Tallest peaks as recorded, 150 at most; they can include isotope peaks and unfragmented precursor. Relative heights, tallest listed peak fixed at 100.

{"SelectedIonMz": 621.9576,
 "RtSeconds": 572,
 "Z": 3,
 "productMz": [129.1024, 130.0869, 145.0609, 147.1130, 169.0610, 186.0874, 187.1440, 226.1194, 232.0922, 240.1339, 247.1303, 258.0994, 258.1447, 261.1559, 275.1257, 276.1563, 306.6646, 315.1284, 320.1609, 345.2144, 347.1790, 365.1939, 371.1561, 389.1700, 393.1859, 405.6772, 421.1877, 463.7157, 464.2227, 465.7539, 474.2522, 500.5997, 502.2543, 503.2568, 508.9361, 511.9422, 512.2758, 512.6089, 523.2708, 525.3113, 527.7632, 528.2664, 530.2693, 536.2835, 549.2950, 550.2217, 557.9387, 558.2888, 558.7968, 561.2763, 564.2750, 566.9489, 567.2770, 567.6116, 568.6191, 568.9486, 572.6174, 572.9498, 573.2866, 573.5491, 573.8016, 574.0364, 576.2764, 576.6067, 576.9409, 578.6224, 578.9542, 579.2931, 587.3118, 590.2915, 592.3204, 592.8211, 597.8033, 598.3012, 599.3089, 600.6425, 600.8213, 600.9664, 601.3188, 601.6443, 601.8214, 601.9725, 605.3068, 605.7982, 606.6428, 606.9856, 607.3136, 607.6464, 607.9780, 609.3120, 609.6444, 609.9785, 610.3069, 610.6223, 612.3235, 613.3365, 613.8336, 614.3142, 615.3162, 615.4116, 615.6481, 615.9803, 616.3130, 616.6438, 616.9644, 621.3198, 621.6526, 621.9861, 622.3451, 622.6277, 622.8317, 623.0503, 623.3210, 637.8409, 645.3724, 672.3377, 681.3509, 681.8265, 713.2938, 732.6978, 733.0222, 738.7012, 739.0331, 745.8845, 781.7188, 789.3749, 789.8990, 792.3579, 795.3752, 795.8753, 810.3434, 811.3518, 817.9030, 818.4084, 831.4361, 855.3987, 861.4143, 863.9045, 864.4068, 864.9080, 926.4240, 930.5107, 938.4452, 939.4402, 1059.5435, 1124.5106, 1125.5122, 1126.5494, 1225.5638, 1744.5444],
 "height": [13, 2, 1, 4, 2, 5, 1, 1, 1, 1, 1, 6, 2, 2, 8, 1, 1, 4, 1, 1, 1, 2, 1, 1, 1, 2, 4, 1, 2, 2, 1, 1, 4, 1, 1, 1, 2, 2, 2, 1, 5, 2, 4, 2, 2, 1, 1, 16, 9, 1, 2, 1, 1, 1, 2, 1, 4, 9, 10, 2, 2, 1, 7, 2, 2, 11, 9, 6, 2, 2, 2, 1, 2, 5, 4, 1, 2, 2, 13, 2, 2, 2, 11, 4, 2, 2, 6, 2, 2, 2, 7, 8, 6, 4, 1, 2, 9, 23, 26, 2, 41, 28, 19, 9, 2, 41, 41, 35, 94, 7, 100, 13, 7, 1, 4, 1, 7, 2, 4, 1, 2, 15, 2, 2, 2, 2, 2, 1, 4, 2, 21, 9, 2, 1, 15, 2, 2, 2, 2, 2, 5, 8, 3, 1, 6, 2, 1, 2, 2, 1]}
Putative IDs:
* HHNIHTGEKPYEC[Carbamidomethyl]NK: 99%
Modifications: carbamidomethylation on C13
Molecular formula: C79H118N26O25S
Calculated monoisotopic mass: 1862.8482 Da
Share of listed intensity explained: 12%
Protein's organism: Homo sapiens
Order not fixed by the main ion series: G7-E8, Y11-E12
Assignments:
147.1130  y1
261.1559  y2
421.1877  y3
713.2938  y5
810.3434  y6
405.6772  y6^2
938.4452  y7
1124.5106  y9
1225.5638  y10
795.3752  y13^2
863.9045  y14^2
275.1257  b2
389.1700  b3
502.2543  b4
320.1609  b5^2
926.4240  b8
463.7157  b8^2
527.7632  b9^2
129.1024  y1-18
130.0869  y1-17
855.3987  y14-17^2
371.1561  b3-18
247.1303  a2
503.2568  b4 iso1
528.2664  b9^2 iso1
795.8753  y13^2 iso1
811.3518  y6 iso1
864.4068  y14^2 iso1
864.9080  y14^2 iso2
939.4402  y7 iso1
1125.5122  y9 iso1

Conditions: The sample originates from Homo sapiens. Sample details: strain: U2OS; treatment: untreated; time: 0 h; extract: His10-SUMO-2 conjugate purification (denaturing). The proteins had been digested by trypsin. Method used for fragmentation: HCD.